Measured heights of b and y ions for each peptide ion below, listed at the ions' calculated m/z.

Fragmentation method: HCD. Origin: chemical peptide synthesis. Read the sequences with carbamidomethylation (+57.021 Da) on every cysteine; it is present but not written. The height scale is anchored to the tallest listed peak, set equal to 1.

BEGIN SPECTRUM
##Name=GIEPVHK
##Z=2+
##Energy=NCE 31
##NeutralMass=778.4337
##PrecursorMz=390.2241
m/e,INTENSITY,assignment
147.11,0.397,y1
171.11,0.837,b2
284.17,0.902,y2
383.24,0.083,y3
480.29,1.000,y4
609.34,0.446,y5
END SPECTRUM

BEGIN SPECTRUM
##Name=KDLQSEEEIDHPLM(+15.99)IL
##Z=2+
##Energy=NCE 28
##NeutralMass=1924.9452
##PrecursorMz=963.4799
m/e,INTENSITY,assignment
244.13,0.093,b2
245.19,0.019,y2
357.21,0.118,b3
392.22,0.136,y3
485.27,0.069,b4
505.31,0.020,y4
572.30,0.049,b5
602.36,0.529,y5
662.80,0.148,b11(2+)
701.35,0.113,b6
711.33,0.059,b12(2+)
739.42,0.128,y6
767.87,0.345,b13(2+)
830.39,0.091,b7
841.39,1.000,b14(2+)
854.44,0.113,y7
897.93,0.707,b15(2+)
959.43,0.096,b8
967.53,0.071,y8
1072.52,0.094,b9
1096.57,0.060,y9
1187.54,0.193,b10
1225.61,0.070,y10
1324.60,0.326,b11
1354.66,0.035,y11
1441.69,0.080,y12
END SPECTRUM

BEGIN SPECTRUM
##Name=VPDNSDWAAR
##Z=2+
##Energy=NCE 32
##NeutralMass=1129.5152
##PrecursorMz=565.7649
m/e,INTENSITY,assignment
175.12,0.075,y1
197.13,0.049,b2
246.16,0.020,y2
312.16,0.019,b3
317.19,0.068,y3
503.27,0.173,y4
516.23,1.000,y9(2+)
618.30,0.083,y5
705.33,0.110,y6
819.37,0.230,y7
934.40,0.428,y8
1031.45,0.202,y9
END SPECTRUM

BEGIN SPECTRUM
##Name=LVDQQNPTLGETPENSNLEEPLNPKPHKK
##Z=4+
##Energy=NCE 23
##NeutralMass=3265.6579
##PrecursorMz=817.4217
m/e,INTENSITY,assignment
147.11,0.005,y1
213.16,0.118,b2
275.21,0.008,y2
328.19,0.023,b3
367.74,0.011,y6(2+)
424.76,0.009,y7(2+)
456.25,0.042,b4
481.30,0.008,y8(2+)
509.32,0.070,y4
529.83,0.063,y9(2+)
584.30,0.098,b5
594.35,0.022,y10(2+)
657.68,0.514,y17(3+)
658.87,0.062,y11(2+)
691.36,0.139,y18(3+)
698.35,0.224,b6
715.41,0.032,y12(2+)
734.47,0.076,y6
753.39,0.010,y20(3+)
772.43,0.048,y13(2+)
791.08,0.016,y21(3+)
815.95,0.084,y14(2+)
848.51,0.012,y7
857.11,0.105,y23(3+)
872.97,0.123,y15(2+)
896.45,0.092,b8
937.49,0.069,y16(2+)
986.02,1.000,y17(2+)
1009.53,0.116,b9
1018.84,0.009,y27(3+)
1036.54,0.196,y18(2+)
1058.65,0.074,y9
1066.55,0.042,b10
1101.06,0.060,y19(2+)
1129.57,0.355,y20(2+)
1186.12,0.124,y21(2+)
1195.60,0.057,b11
1236.64,0.014,y22(2+)
1285.17,0.018,y23(2+)
1296.64,0.057,b12
1316.73,0.013,y11
END SPECTRUM

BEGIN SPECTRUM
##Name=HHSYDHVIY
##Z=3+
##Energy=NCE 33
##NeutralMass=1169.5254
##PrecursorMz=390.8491
m/e,INTENSITY,assignment
138.07,0.027,b2(2+)
182.08,0.467,y1
275.13,0.434,b2
295.17,0.024,y2
320.63,0.121,b5(2+)
362.16,0.046,b3
389.16,0.713,b6(2+)
438.69,0.034,b7(2+)
525.22,0.030,b4
640.25,1.000,b5
777.31,0.303,b6
END SPECTRUM

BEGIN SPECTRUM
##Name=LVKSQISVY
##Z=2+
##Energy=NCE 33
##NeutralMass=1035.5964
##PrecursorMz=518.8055
m/e,INTENSITY,assignment
182.08,1.000,y1
213.16,0.147,b2
278.68,0.016,b5(2+)
281.15,0.239,y2
335.22,0.026,b6(2+)
341.25,0.026,b3
368.18,0.016,y3
378.73,0.085,b7(2+)
428.29,0.052,b4
556.35,0.136,b5
669.43,0.091,b6
756.46,0.136,b7
824.45,0.127,y7
855.53,0.047,b8
923.52,0.020,y8
END SPECTRUM

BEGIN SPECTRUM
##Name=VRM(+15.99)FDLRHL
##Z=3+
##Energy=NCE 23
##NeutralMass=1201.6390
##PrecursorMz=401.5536
m/e,INTENSITY,assignment
132.10,0.091,y1
202.11,0.007,b3(2+)
213.13,0.008,y3(2+)
256.18,0.009,b2
269.16,0.021,y2
269.68,1.000,y4(2+)
327.19,0.012,y5(2+)
333.16,0.029,b5(2+)
400.72,0.005,y6(2+)
403.21,0.022,b3
425.26,0.069,y3
467.75,0.076,b7(2+)
474.24,0.005,y7(2+)
536.28,0.310,b8(2+)
538.35,0.056,y4
550.28,0.012,b4
552.29,0.023,y8(2+)
653.37,0.028,y5
665.31,0.390,b5
934.49,0.010,b7
END SPECTRUM

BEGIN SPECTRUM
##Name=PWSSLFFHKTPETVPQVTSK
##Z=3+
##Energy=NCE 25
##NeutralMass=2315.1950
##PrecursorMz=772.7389
m/e,INTENSITY,assignment
147.11,0.069,y1
234.14,0.056,y2
284.14,0.512,b2
335.19,0.084,y3
371.17,0.108,b3
458.20,0.059,b4
543.30,0.354,y10(2+)
565.79,0.285,b9(2+)
571.29,0.138,b5
593.82,0.101,y11(2+)
616.32,0.653,b10(2+)
657.87,0.152,y12(2+)
659.37,0.475,y6
718.36,0.099,b6
726.40,0.097,y13(2+)
729.36,0.144,b12(2+)
799.93,0.138,y14(2+)
829.42,0.281,b14(2+)
859.49,0.143,y8
873.46,0.228,y15(2+)
930.01,0.946,y16(2+)
973.52,0.169,y17(2+)
988.53,0.131,y9
1017.04,1.000,y18(2+)
1085.58,0.601,y10
1110.08,0.347,y19(2+)
1186.63,0.178,y11
1231.63,0.112,b10
END SPECTRUM

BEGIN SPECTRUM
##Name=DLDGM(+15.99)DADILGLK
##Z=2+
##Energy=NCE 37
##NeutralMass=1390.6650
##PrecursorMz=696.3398
m/e,INTENSITY,assignment
147.11,0.509,y1
229.12,0.744,b2
260.20,0.210,y2
317.22,1.000,y3
344.15,0.151,b3
401.17,0.092,b4
430.30,0.829,y4
496.26,0.023,y9(2+)
543.39,0.417,y5
548.20,0.029,b5
658.41,0.307,y6
663.23,0.012,b6
729.45,0.330,y7
734.27,0.058,b7
844.48,0.484,y8
849.29,0.012,b8
991.51,0.039,y9
1048.53,0.089,y10
1163.56,0.089,y11
END SPECTRUM

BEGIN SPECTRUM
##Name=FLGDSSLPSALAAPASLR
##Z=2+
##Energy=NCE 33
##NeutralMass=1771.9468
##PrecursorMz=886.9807
m/e,INTENSITY,assignment
175.12,0.027,y1
261.16,0.077,b2
288.20,0.007,y2
318.18,0.020,b3
375.24,0.010,y3
433.21,0.065,b4
446.27,0.006,y4
520.24,0.019,b5
527.31,0.028,y11(2+)
543.32,0.160,y5
583.85,0.006,y12(2+)
607.27,0.029,b6
614.36,0.086,y6
685.40,0.103,y7
720.36,0.016,b7
798.48,0.073,y8
817.41,0.001,b8
869.52,0.039,y9
956.55,0.050,y10
975.48,0.002,b10
1053.61,1.000,y11
1088.56,0.001,b11
1166.69,0.062,y12
1253.72,0.054,y13
1340.75,0.037,y14
1455.78,0.010,y15
1512.80,0.034,y16
END SPECTRUM

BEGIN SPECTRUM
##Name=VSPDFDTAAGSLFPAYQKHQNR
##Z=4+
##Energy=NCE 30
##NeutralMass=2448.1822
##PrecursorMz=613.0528
m/e,INTENSITY,assignment
175.12,0.052,y1
187.11,0.193,b2
228.13,0.040,y5(3+)
381.20,0.086,y9(3+)
417.22,0.037,y3
430.22,0.040,y10(3+)
487.25,0.063,y7(2+)
522.77,0.060,y8(2+)
554.28,0.132,y4
563.29,0.035,y15(3+)
571.30,1.000,y9(2+)
644.83,0.403,y10(2+)
701.37,0.110,y11(2+)
744.89,0.116,y12(2+)
755.03,0.106,y20(3+)
762.33,0.041,b7
773.40,0.308,y13(2+)
808.92,0.187,y14(2+)
810.43,0.084,y6
833.37,0.067,b8
1141.59,0.129,y9
END SPECTRUM

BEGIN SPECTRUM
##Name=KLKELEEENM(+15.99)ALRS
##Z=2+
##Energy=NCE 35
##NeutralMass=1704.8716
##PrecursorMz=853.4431
m/e,INTENSITY,assignment
242.19,0.755,b2
262.15,0.318,y2
370.28,0.387,b3
375.24,0.183,y3
446.27,0.332,y4
499.32,0.223,b4
593.31,0.076,y5
612.41,0.335,b5
707.35,0.214,y6
732.85,1.000,y12(2+)
741.45,0.196,b6
789.40,0.183,y13(2+)
800.92,0.096,b13(2+)
836.39,0.303,y7
870.49,0.155,b7
965.44,0.496,y8
999.54,0.108,b8
1094.48,0.645,y9
1207.56,0.537,y10
1336.60,0.455,y11
1464.70,0.075,y12
END SPECTRUM

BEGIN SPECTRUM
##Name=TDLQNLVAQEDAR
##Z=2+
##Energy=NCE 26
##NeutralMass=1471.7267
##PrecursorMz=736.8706
m/e,INTENSITY,assignment
175.12,0.128,y1
217.08,0.199,b2
246.16,0.205,y2
330.17,0.170,b3
361.18,0.064,y3
458.22,0.118,b4
490.23,0.132,y4
572.27,0.147,b5
618.28,0.228,y5
628.83,0.038,y11(2+)
685.35,0.229,b6
686.35,0.119,y12(2+)
689.32,1.000,y6
784.42,0.100,b7
788.39,0.814,y7
901.47,0.242,y8
983.52,0.036,b9
1015.52,0.390,y9
1143.58,0.109,y10
END SPECTRUM